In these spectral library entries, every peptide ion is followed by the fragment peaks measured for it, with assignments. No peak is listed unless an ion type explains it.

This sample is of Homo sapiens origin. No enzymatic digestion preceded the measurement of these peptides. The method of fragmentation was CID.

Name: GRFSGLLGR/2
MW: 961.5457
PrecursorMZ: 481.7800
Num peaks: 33
158.093 118 y1-NH3
175.119 139 y1
197.104 280 b2-NH3
207.113 17 int FS-CO
214.130 145 b2
215.114 103 y2-NH3
232.141 94 y2
235.108 18 int FS
328.198 76 y3-NH3
333.204 21 a3
344.172 80 b3-NH3
345.225 136 y3
361.198 26 b3
444.756 193 y8-NH3(2+)
448.231 32 b4
453.270 60 y8(2+)
458.309 81 y4
473.270 22 parent-NH3(2+)
505.253 56 b5
515.331 352 y5
584.353 55 y6-H2O
590.342 117 a6
601.310 39 b6-NH3
602.363 659 y6
618.337 349 b6
703.426 159 a7
713.411 19 b7-H2O
714.395 43 b7-NH3
731.421 557 b7
749.432 999 y7
760.448 71 a8
771.418 19 b8-NH3
788.443 386 b8
Match probability: 99%

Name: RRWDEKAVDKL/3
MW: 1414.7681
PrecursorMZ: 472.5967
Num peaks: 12
260.197 68 y2
307.662 518 b4(2+)
357.213 101 y3-H2O
372.183 89 b5(2+)
521.282 109 b8(2+)
569.791 73 b9-H2O(2+)
570.288 80 b9-NH3(2+)
578.797 999 b9(2+)
614.317 87 b4
642.845 219 b10(2+)
784.459 56 y7-H2O
802.468 74 y7
Match probability: 99%

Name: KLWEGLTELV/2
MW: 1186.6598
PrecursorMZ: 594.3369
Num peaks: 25
231.097 36 int TE
231.170 148 y2
242.186 36 b2
316.129 320 int WE
342.202 34 y3-H2O
344.181 110 int LTE
360.213 42 y3
428.266 138 b3
429.213 333 int LWE
443.250 34 y4-H2O
461.261 288 y4
470.250 98 b8-H2O(2+)
479.256 129 b8(2+)
526.793 232 b9-H2O(2+)
535.798 999 b9(2+)
557.308 165 b4
631.366 92 y6
727.414 645 b6
760.409 132 y7
828.462 207 b7
939.494 33 b8-H2O
946.489 70 y8
957.505 994 b8
1041.562 76 y9-H2O
1070.589 628 b9
Match probability: 99%

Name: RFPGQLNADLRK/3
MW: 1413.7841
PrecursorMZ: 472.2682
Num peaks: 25
208.653 58 y3(2+)
228.134 45 int LN
283.140 58 int PGQ
293.659 82 b5(2+)
301.685 48 y5(2+)
304.177 154 b2
341.687 47 b6-NH3(2+)
350.199 96 b6(2+)
358.706 158 y6(2+)
398.708 50 b7-NH3(2+)
415.248 183 y7(2+)
416.298 288 y3
434.229 48 b8-NH3(2+)
442.741 139 b8(2+)
458.251 214 b4
531.326 326 y4
556.316 62 y10(2+)
586.310 999 b5
602.363 375 y5
634.847 208 b11(2+)
716.406 510 y6
812.466 63 y7-NH3
813.439 58 b7
829.491 75 y7
999.500 78 b9
Match probability: 99%

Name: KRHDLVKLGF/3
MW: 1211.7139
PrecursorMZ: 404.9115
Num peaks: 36
120.081 149 immonium F
166.087 172 y1
201.124 137 int DL-CO
211.635 68 b3(2+)
223.108 80 y2
229.118 46 int DL
253.093 171 int HD
260.143 67 b4-H2O(2+)
260.635 999 b4-NH3(2+)
268.177 287 b2-NH3
269.148 460 b4(2+)
316.685 51 b5-H2O(2+)
317.177 382 b5-NH3(2+)
325.690 249 b5(2+)
336.192 47 y3
338.723 50 y6(2+)
366.711 58 b6-NH3(2+)
375.225 67 b6(2+)
399.237 48 parent-NH3(3+)
422.263 70 b3
454.339 66 int LVKL
464.287 427 y4
464.767 216 y8(2+)
486.810 94 b8-H2O(2+)
487.304 84 b8-NH3(2+)
495.815 80 b8(2+)
515.813 145 b9-NH3(2+)
520.263 314 b4-NH3
524.326 141 b9(2+)
537.290 74 b4
542.819 217 y9(2+)
563.356 976 y5
633.348 74 b5-NH3
676.441 637 y6
732.417 70 b6-NH3
791.468 65 y7
Match probability: 99%